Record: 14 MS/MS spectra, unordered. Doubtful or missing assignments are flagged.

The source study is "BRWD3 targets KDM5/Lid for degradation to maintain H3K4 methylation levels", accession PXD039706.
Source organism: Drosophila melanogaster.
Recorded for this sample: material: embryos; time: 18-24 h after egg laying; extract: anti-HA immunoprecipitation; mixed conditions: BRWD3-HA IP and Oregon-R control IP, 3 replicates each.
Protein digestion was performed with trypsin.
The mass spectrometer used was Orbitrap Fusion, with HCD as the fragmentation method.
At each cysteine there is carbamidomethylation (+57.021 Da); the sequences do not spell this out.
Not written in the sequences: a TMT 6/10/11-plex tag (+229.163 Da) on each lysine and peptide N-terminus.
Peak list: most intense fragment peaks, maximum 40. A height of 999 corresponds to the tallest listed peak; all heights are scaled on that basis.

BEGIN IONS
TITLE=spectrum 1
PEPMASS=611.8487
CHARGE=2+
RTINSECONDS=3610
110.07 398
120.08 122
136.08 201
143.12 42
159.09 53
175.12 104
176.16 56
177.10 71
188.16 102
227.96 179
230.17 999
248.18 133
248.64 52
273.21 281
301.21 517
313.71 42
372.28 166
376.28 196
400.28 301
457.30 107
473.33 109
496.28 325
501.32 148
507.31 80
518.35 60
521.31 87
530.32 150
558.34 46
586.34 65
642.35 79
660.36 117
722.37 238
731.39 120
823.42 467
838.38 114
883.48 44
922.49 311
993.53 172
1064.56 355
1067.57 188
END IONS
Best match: unidentified
Neutral mass: 1221.683 Da

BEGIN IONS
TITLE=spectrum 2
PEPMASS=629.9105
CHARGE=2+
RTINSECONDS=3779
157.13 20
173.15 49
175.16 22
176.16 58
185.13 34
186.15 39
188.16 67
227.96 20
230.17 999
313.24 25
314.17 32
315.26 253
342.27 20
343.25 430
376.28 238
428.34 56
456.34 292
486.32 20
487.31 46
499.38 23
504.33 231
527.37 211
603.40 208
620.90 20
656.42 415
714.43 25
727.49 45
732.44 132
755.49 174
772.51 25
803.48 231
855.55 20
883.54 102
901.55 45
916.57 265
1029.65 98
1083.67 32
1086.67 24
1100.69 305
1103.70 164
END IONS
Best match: LLAEVQK
Conf.: probable
Matched intensity: 82%
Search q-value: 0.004
Protein: LD07988p (Dmel\CG8578, Q9VXN3)
Neutral mass: 1257.806 Da
Annotated peaks: 157.13 [int. LA-CO], 185.13 [int. LA], 230.17 [whole tag], 314.17 [int. LAE], 315.26 [a1], 343.25 [b1], 376.28 [y1], 428.34 [a2], 456.34 [b2], 486.32 [y2-H2O], 487.31 [y2-NH3], 499.38 [a3], 504.33 [y2], 527.37 [b3], 603.40 [y3], 620.90 [parent-H2O(2+)], 656.42 [b4], 714.43 [y4-H2O], 727.49 [a5], 732.44 [y4], 755.49 [b5], 803.48 [y5], 855.55 [a6], 883.54 [b6], 916.57 [y6]

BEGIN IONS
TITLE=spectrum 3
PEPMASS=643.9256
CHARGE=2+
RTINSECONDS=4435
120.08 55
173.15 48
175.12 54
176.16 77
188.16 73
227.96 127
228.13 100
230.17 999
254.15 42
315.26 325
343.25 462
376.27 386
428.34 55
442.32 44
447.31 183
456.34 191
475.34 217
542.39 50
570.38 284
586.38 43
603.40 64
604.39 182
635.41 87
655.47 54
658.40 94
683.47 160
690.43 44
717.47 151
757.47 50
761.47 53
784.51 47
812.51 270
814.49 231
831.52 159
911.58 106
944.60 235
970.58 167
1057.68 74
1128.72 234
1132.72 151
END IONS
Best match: LLNLEVK
Conf.: probable
Matched intensity: 75%
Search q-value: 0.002
Protein: Tubulin-specific chaperone D (Tbcd, Q9VQ78)
Neutral mass: 1285.837 Da
Annotated peaks: 228.13 [int. LN], 230.17 [whole tag], 315.26 [a1], 343.25 [b1], 376.27 [y1], 428.34 [a2], 456.34 [b2], 475.34 [y2], 542.39 [a3], 570.38 [b3], 586.38 [y3-H2O], 604.39 [y3], 635.41 [parent-NH3(2+)], 655.47 [a4], 683.47 [b4], 717.47 [y4], 784.51 [a5], 812.51 [b5], 814.49 [y5-NH3], 831.52 [y5], 911.58 [b6], 944.60 [y6]

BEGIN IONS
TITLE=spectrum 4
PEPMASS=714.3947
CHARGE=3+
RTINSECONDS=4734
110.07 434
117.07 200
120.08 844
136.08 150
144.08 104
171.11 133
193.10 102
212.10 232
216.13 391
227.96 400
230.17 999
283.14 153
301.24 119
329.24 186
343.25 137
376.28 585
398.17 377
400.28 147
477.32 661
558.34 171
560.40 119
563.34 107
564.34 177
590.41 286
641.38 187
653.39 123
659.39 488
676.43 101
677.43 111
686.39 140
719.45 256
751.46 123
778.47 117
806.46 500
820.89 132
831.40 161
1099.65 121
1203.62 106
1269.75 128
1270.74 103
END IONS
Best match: no reliable match
Neutral mass: 2140.162 Da

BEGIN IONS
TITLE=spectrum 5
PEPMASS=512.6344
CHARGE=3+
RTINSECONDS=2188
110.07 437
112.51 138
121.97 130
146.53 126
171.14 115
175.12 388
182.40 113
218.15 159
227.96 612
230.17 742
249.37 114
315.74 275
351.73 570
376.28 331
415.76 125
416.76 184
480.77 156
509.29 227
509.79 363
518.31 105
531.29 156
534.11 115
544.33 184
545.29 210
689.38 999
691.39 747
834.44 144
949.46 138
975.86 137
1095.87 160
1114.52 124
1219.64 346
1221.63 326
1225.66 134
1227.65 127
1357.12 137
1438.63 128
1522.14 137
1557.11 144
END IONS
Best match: KDEEEAK
Conf.: probable
Matched intensity: 23%
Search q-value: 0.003
Protein: Calreticulin (Calr, P29413)
Neutral mass: 1534.881 Da
Annotated peaks: 230.17 [whole tag], 351.73 [b2(2+)], 376.28 [y1], 480.77 [b4(2+)], 545.29 [b5(2+)], 834.44 [y5], 949.46 [y6]

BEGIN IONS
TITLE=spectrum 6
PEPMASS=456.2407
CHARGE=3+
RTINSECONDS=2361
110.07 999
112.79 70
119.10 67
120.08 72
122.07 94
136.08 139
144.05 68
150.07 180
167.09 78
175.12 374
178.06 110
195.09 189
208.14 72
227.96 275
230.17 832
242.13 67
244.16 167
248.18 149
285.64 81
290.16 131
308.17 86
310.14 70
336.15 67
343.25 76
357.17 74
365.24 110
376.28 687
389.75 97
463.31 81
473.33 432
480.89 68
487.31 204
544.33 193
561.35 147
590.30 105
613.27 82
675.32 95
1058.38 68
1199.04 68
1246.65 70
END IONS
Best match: no confident match
Neutral mass: 1365.700 Da

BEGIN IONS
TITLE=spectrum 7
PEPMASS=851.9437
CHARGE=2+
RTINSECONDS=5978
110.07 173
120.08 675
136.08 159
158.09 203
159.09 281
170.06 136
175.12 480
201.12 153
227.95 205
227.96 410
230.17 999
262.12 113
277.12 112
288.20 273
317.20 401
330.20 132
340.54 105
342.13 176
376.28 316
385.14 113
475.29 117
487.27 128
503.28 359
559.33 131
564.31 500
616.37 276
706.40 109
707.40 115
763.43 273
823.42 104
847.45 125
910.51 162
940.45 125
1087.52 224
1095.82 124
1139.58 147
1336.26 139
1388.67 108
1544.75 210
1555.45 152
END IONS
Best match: no peptide assigned
Neutral mass: 1701.873 Da

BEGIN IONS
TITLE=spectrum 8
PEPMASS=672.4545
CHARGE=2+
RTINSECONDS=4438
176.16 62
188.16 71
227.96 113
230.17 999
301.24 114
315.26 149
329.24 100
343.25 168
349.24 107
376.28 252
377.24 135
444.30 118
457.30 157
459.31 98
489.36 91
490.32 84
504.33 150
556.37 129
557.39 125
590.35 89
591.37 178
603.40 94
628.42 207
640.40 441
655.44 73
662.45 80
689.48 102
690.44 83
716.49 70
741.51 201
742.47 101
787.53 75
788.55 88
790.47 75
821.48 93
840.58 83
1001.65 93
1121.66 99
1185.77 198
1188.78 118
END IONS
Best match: LTLALVQK
Conf.: probable
Matched intensity: 47%
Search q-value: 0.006
Neutral mass: 1342.894 Da
Annotated peaks: 230.17 [whole tag], 315.26 [a1], 343.25 [b1], 376.28 [y1], 444.30 [b2], 504.33 [y2], 557.39 [b3], 603.40 [y3], 628.42 [b4], 716.49 [y4], 741.51 [b5], 787.53 [y5], 840.58 [b6], 1001.65 [y7]

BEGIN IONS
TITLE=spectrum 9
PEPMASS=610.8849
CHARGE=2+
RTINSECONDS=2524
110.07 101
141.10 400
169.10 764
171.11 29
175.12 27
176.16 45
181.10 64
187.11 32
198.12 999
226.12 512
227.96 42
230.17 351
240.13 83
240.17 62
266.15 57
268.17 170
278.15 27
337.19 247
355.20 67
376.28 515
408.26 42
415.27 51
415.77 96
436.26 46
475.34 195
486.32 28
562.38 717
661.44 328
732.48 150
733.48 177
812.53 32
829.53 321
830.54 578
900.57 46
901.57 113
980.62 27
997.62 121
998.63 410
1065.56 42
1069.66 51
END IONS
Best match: no peptide assigned
Neutral mass: 1219.755 Da

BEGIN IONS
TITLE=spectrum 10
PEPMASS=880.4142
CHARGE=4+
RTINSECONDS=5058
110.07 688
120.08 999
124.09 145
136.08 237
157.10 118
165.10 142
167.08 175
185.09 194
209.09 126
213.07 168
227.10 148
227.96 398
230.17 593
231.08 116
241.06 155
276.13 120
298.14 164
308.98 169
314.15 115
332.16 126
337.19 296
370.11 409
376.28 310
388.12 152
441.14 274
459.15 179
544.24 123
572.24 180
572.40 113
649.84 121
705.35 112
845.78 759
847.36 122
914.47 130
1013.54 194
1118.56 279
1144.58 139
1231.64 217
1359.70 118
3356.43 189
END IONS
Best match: unassigned
Neutral mass: 3517.628 Da

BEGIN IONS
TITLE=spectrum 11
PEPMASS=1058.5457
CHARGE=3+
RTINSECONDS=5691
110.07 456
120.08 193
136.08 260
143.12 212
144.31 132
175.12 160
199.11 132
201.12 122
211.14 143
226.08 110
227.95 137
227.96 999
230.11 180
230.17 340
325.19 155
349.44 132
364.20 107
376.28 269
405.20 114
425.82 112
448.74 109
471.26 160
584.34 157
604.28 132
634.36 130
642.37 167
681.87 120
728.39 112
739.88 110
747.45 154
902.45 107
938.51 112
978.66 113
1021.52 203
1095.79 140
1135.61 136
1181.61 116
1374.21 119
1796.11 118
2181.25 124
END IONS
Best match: unassigned
Neutral mass: 3172.615 Da

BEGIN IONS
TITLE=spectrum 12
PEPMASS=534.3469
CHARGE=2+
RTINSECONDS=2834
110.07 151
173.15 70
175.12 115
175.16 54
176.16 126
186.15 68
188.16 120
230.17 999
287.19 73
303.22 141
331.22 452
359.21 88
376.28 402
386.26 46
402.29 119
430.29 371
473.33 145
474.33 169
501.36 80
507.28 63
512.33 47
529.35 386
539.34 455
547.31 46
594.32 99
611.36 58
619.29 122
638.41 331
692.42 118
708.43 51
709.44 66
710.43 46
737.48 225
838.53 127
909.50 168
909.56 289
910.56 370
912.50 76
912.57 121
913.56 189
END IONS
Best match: no confident match
Neutral mass: 1066.679 Da

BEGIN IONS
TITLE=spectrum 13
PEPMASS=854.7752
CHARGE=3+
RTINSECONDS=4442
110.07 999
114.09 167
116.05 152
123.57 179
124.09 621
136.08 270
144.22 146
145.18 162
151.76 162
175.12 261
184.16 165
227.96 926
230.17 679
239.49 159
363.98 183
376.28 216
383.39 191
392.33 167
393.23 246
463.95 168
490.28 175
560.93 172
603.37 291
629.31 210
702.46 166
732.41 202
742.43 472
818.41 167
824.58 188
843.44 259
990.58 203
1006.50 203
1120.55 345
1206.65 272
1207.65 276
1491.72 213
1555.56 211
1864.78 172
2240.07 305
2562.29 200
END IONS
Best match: LEAQDGYNHVTDIFATNVVAR
Conf.: probable
Matched intensity: 36%
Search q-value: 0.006
Protein: No-mechanoreceptor potential A long isoform (nompA, Q9BMD5)
Neutral mass: 2561.304 Da
Annotated peaks: 110.07 [immonium H], 136.08 [immonium Y], 175.12 [y1], 230.17 [whole tag], 629.31 [b9(2+)], 843.44 [b6], 990.58 [y9], 1006.50 [b7], 1120.55 [b8], 1206.65 [y11], 1207.65 [y11 M+1]

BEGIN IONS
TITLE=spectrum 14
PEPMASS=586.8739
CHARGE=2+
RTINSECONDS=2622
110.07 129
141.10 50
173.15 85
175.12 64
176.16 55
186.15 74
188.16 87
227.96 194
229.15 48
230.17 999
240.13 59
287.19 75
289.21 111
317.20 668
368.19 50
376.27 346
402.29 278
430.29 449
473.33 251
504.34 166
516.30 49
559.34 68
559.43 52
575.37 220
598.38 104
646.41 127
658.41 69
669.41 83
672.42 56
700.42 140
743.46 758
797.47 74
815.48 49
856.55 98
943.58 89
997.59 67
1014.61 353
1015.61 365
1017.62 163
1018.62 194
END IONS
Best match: SLPAAQK
Conf.: probable
Matched intensity: 62%
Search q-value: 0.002
Neutral mass: 1171.733 Da
Annotated peaks: 230.17 [whole tag], 240.13 [int. PAA], 289.21 [a1], 317.20 [b1], 368.19 [int. PAAQ], 376.27 [y1], 402.29 [a2], 430.29 [b2], 504.34 [y2], 575.37 [y3], 598.38 [b4], 646.41 [y4], 669.41 [b5], 743.46 [y5], 797.47 [b6], 856.55 [y6]